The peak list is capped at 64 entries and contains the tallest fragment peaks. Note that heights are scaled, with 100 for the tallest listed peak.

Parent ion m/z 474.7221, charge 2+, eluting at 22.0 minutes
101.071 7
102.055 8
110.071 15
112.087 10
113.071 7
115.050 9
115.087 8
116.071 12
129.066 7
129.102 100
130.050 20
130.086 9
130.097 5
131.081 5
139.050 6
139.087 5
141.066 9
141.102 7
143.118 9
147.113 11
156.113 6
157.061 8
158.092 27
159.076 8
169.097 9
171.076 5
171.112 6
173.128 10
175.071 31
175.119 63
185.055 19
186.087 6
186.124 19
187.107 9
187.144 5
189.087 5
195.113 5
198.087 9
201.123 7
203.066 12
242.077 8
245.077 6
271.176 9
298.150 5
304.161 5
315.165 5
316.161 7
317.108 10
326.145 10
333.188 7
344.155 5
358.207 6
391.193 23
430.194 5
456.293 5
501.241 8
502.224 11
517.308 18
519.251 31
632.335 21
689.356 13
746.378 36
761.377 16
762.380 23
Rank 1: DSGGLQSER
Match probability: 99%
Also possible: none
Elemental formula: C36H61N13O17; Calculated monoisotopic mass: 947.4308 Da; Precursor error: -1.3 ppm; Bonds covered: 7 of 8; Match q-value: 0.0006; Measured neutral mass: 947.430 Da
Labelled peaks:
101.071 7 imm. Q
102.055 8 imm. E
110.071 15 unknown
112.087 10 imm. R-NH3
113.071 7 unknown
115.050 9 unknown
115.087 8 unknown
116.071 12 unknown
129.066 7 unknown
129.102 100 unknown
130.050 20 unknown
130.086 9 unknown
130.097 5 unknown
131.081 5 unknown
139.050 6 unknown
139.087 5 unknown
141.066 9 unknown
141.102 7 unknown
143.118 9 unknown
147.113 11 unknown
156.113 6 unknown
157.061 8 unknown
158.092 27 y(1)-NH3
159.076 8 unknown
169.097 9 unknown
171.076 5 unknown
171.112 6 unknown
173.128 10 unknown
175.071 31 a(2)
175.119 63 y(1)
185.055 19 b(2)-H2O
186.087 6 unknown
186.124 19 unknown
187.107 9 unknown
187.144 5 unknown
189.087 5 unknown
195.113 5 unknown
198.087 9 unknown
201.123 7 unknown
203.066 12 b(2)
242.077 8 b(3)-H2O
245.077 6 unknown
271.176 9 unknown
298.150 5 unknown
304.161 5 y(2)
315.165 5 unknown
316.161 7 unknown
317.108 10 b(4)
326.145 10 unknown
333.188 7 unknown
344.155 5 unknown
358.207 6 unknown
391.193 23 y(3)
430.194 5 b(5)
456.293 5 unknown
501.241 8 y(4)-H2O
502.224 11 y(4)-NH3
517.308 18 unknown
519.251 31 y(4)
632.335 21 y(5)
689.356 13 y(6)
746.378 36 y(7)
761.377 16 unknown
762.380 23 unknown
Likely co-fragmented peptide: GKEDALGTR, charge 2, m/z 473.75; its peaks: b(2) 186.124, b(3) 315.165, y(3) 333.188, y(5) 517.308, y(7) 761.377

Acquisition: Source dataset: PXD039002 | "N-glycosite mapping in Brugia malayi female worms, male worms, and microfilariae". Organism(s): Brugia malayi. Sample conditions: material: microfilariae; time: microfilariae; treatment: PNGase F deglycosylation in 18O water; extract: total tryptic peptides (no enrichment). Proteolysis: trypsin. Data were collected with HCD fragmentation on Q Exactive.